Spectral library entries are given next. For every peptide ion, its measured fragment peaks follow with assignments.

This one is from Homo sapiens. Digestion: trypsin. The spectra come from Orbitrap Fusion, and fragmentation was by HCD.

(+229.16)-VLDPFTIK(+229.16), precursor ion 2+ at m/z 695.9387
mz 120.080 abund 21.3 = F immonium
mz 136.075 abund 47.2
mz 188.159 abund 6.8
mz 226.271 abund 31.3
mz 230.170 abund 100.0 = tag ion
mz 301.243 abund 24.1 = a1
mz 301.688 abund 7.3
mz 328.166 abund 6.4 = int(PFT-18)
mz 329.238 abund 37.7 = b1
mz 345.198 abund 27.1
mz 346.176 abund 6.2 = int(PFT)
mz 370.219 abund 6.0
mz 376.275 abund 62.6 = y1
mz 416.271 abund 9.5
mz 442.323 abund 15.8 = b2
mz 444.264 abund 24.8
mz 489.360 abund 20.1 = y2
mz 505.319 abund 11.0
mz 557.349 abund 93.0 = b3
mz 559.327 abund 16.8
mz 590.401 abund 20.1 = y3
mz 591.415 abund 6.5
mz 602.370 abund 32.7
mz 678.402 abund 8.1
mz 706.391 abund 18.9
mz 737.474 abund 6.5 = y4
mz 739.438 abund 6.8
mz 767.424 abund 8.4
mz 768.436 abund 8.8
mz 772.475 abund 6.0
mz 777.435 abund 42.6
mz 803.441 abund 6.4
mz 834.528 abund 96.6 = y5
mz 902.515 abund 8.0 = b6
mz 940.499 abund 16.1
mz 941.488 abund 7.8
mz 949.550 abund 6.1 = y6
mz 1069.528 abund 20.1
mz 1233.734 abund 9.0
mz 1234.739 abund 16.2
Estimated confidence: fairly confident, 90%

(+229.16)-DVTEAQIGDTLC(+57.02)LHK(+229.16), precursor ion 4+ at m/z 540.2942
mz 120.080 abund 60.1
mz 133.043 abund 9.6 = C(cam) immonium
mz 136.075 abund 16.2
mz 187.144 abund 8.2
mz 197.128 abund 11.4
mz 200.103 abund 11.4 = int(AQ)
mz 230.170 abund 38.5 = tag ion
mz 256.091 abund 9.3 = int(GDT-18)
mz 257.171 abund 22.7 = y2^2
mz 264.154 abund 10.3
mz 274.101 abund 19.9 = int(GDT)
mz 345.196 abund 23.7 = b1
mz 369.174 abund 8.2
mz 376.275 abund 68.2 = y1
mz 387.188 abund 8.8 = int(IGDT)
mz 393.727 abund 21.1 = y4^2
mz 444.264 abund 23.7 = b2
mz 450.270 abund 8.2 = y5^2
mz 471.312 abund 12.5
mz 500.793 abund 13.9 = y6^2
mz 501.288 abund 14.4
mz 513.334 abund 81.5 = y2
mz 527.302 abund 26.9 = b3-18
mz 545.312 abund 33.8 = b3
mz 586.816 abund 30.9 = y8^2
mz 626.416 abund 31.8 = y3
mz 643.356 abund 8.6 = y9^2
mz 646.360 abund 15.5 = a4
mz 656.341 abund 7.9 = b4-18
mz 674.355 abund 100.0 = b4
mz 745.392 abund 37.6 = b5
mz 762.418 abund 7.0
mz 786.449 abund 30.8 = y4
mz 800.435 abund 7.1
mz 801.436 abund 21.0
mz 802.440 abund 31.5
mz 873.449 abund 29.5 = b6
mz 899.531 abund 7.1 = y5
mz 980.442 abund 9.0
mz 981.460 abund 8.0
Estimated confidence: confident, 99%

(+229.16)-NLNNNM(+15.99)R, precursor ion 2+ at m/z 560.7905
mz 156.996 abund 3.3
mz 158.092 abund 8.2 = y1-17
mz 175.118 abund 36.0 = y1
mz 188.159 abund 3.4
mz 226.261 abund 15.5
mz 230.170 abund 40.0 = tag ion
mz 240.096 abund 4.1
mz 241.131 abund 3.9
mz 248.180 abund 18.5
mz 287.136 abund 3.9
mz 316.217 abund 6.3 = a1
mz 344.213 abund 11.8 = b1
mz 406.605 abund 3.4
mz 432.220 abund 3.5
mz 457.298 abund 8.0 = b2
mz 471.278 abund 5.2
mz 492.780 abund 5.0
mz 493.271 abund 12.2
mz 516.809 abund 3.6
mz 520.274 abund 9.7
mz 525.327 abund 4.2
mz 528.790 abund 100.0 = precursor-64^2
mz 543.249 abund 4.7
mz 553.281 abund 3.3
mz 553.783 abund 3.4
mz 571.340 abund 9.0 = b3
mz 643.190 abund 3.5
mz 657.385 abund 4.0 = a4
mz 685.382 abund 9.3 = b4
mz 713.372 abund 5.9 = y6-64
mz 771.432 abund 8.4 = a5
mz 782.394 abund 3.6 = b5-17
mz 799.431 abund 8.7 = b5
mz 827.417 abund 4.5
mz 882.434 abund 7.8
mz 898.456 abund 6.7
mz 899.448 abund 25.2
mz 900.465 abund 15.5
mz 901.452 abund 9.7
mz 902.451 abund 15.1
Estimated confidence: confident, 99%

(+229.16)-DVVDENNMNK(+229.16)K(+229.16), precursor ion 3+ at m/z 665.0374
mz 175.118 abund 6.2
mz 175.156 abund 6.4
mz 176.159 abund 8.0
mz 188.159 abund 9.2
mz 226.270 abund 12.9
mz 230.170 abund 100.0 = tag ion
mz 248.180 abund 9.8
mz 273.212 abund 15.0
mz 301.206 abund 9.5
mz 345.197 abund 53.1 = b1
mz 361.208 abund 9.6
mz 376.275 abund 24.9 = y1
mz 416.269 abund 8.8 = a2
mz 444.266 abund 18.5 = b2
mz 463.308 abund 13.2
mz 474.293 abund 7.6
mz 493.295 abund 10.3
mz 543.333 abund 11.6 = b3
mz 658.359 abund 28.3 = b4
mz 668.381 abund 10.5 = y7^2
mz 725.884 abund 7.0 = y8^2
mz 855.428 abund 11.7
mz 865.432 abund 8.6
mz 866.435 abund 9.0
mz 888.531 abund 6.3
mz 901.450 abund 8.9 = b6
mz 909.977 abund 9.6
mz 910.988 abund 12.7
mz 917.994 abund 11.6
mz 918.491 abund 35.2
mz 919.493 abund 36.3
mz 985.587 abund 17.3
mz 1028.537 abund 6.5
mz 1099.576 abund 9.3
mz 1170.614 abund 10.0
mz 1171.604 abund 21.1
mz 1172.605 abund 25.9
mz 1173.624 abund 19.7
mz 1174.614 abund 19.5
mz 1678.845 abund 9.8
Estimated confidence: confident, 99%

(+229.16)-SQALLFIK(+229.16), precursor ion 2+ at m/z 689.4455
mz 120.081 abund 14.3 = F immonium
mz 136.076 abund 7.9
mz 173.149 abund 7.6
mz 175.118 abund 6.2
mz 175.156 abund 6.8
mz 186.151 abund 7.5
mz 188.159 abund 7.6
mz 226.256 abund 14.8
mz 226.290 abund 7.6
mz 230.169 abund 100.0 = tag ion
mz 248.181 abund 11.1
mz 289.209 abund 11.1 = a1
mz 317.201 abund 25.3 = b1
mz 324.686 abund 8.0
mz 376.275 abund 72.6 = y1
mz 389.209 abund 6.8
mz 417.266 abund 14.9 = a2
mz 445.259 abund 39.1 = b2
mz 446.270 abund 6.2
mz 488.301 abund 21.5 = a3
mz 489.359 abund 31.7 = y2
mz 516.295 abund 56.9 = b3
mz 601.387 abund 12.1 = a4
mz 629.380 abund 65.8 = b4
mz 636.425 abund 36.6 = y3
mz 645.308 abund 4.5
mz 680.946 abund 4.2
mz 714.473 abund 8.3 = a5
mz 742.462 abund 56.2 = b5
mz 749.514 abund 23.7 = y4
mz 861.545 abund 5.2
mz 862.603 abund 18.5 = y5
mz 889.536 abund 33.8 = b6
mz 891.553 abund 5.3
mz 933.647 abund 10.1 = y6
mz 1002.617 abund 13.2 = b7
mz 1061.689 abund 6.8 = y7
mz 1148.726 abund 9.1
mz 1219.769 abund 10.5
mz 1220.757 abund 29.3
Estimated confidence: confident, 99%